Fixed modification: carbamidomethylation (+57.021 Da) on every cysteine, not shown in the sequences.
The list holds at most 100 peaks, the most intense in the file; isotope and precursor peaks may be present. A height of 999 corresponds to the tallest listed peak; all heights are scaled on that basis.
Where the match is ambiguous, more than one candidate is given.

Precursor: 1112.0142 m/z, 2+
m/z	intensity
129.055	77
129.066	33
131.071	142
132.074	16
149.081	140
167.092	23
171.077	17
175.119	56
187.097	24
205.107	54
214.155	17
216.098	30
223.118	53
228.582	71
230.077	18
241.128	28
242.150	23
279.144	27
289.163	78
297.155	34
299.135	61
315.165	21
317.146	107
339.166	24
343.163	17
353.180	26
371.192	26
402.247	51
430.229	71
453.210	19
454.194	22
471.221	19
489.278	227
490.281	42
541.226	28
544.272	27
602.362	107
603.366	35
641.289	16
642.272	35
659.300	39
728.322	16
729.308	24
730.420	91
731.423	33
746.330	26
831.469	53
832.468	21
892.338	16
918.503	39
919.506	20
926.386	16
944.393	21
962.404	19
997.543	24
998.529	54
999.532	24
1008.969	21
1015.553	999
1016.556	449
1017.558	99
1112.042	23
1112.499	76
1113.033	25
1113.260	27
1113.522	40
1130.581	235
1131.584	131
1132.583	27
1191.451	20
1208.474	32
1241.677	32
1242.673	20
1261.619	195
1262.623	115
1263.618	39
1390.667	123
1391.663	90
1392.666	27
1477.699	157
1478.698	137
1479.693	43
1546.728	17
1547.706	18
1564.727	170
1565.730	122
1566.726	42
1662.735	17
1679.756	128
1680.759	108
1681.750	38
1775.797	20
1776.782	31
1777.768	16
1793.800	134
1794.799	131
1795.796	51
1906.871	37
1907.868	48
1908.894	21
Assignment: TSQLNDSSEMDPSTQISLNR
How sure: 0.99
Lower-ranked matches: none found
Elemental formula: C88H147N27O38S | Theoretical neutral mass: 2222.0121 Da | Share of listed intensity explained: 83% | Backbone bonds with an ion: 17 of 19 | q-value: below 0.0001 | Species: Homo sapiens | Precursor neutral mass: 2222.014 Da | Order not fixed by the main ion series: T1-Q3
Peak identities:
b2-H2O: 171.08
y1: 175.12
internal QL-CO: 214.16
internal SQ: 216.10
internal ND: 230.08
internal QL: 242.15
y2: 289.16
internal SLN-H2O: 297.16
b3-H2O: 299.14
internal SLN: 315.17
b3: 317.15
internal LND: 343.16
y3: 402.25
b4: 430.23
internal QLND: 471.22
y4: 489.28
y4 iso1: 490.28
b5: 544.27
y5: 602.36
y5 iso1: 603.37
b6-H2O: 641.29
b6-NH3: 642.27
b6: 659.30
b7-H2O: 728.32
b7-NH3: 729.31
y6: 730.42
y6 iso1: 731.42
b7: 746.33
y7: 831.47
y7 iso1: 832.47
y8: 918.50
y8 iso1: 919.51
b9-H2O: 944.39
b9: 962.40
y9-H2O: 997.54
y9-NH3: 998.53
y9-NH3 iso1: 999.53
y18-H2O^2: 1008.97
y9: 1015.55
y9 iso1: 1016.56
y9 iso2: 1017.56
y10: 1130.58
y10 iso1: 1131.58
y10 iso2: 1132.58
b11-NH3: 1191.45
b11: 1208.47
y11: 1261.62
y11 iso1: 1262.62
y11 iso2: 1263.62
y12: 1390.67
y12 iso1: 1391.66
y12 iso2: 1392.67
y13: 1477.70
y13 iso1: 1478.70
y13 iso2: 1479.69
y14-H2O: 1546.73
y14-NH3: 1547.71
y14: 1564.73
y14 iso1: 1565.73
y14 iso2: 1566.73
y15-NH3: 1662.74
y15: 1679.76
y15 iso1: 1680.76
y15 iso2: 1681.75
y16-H2O: 1775.80
y16-NH3: 1776.78
y16: 1793.80
y16 iso1: 1794.80
y16 iso2: 1795.80
y17: 1906.87
y17 iso1: 1907.87

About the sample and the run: Source organism: Homo sapiens. The sample: material: stress granule immunoprecipitate; genotype: FUS P525L; treatment: anti-GFP pull-down (GFP-G3BP1); stress: sodium arsenite 0.5 mM. Cleaved with trypsin. Spectra were recorded on Orbitrap Exploris 480 using HCD fragmentation.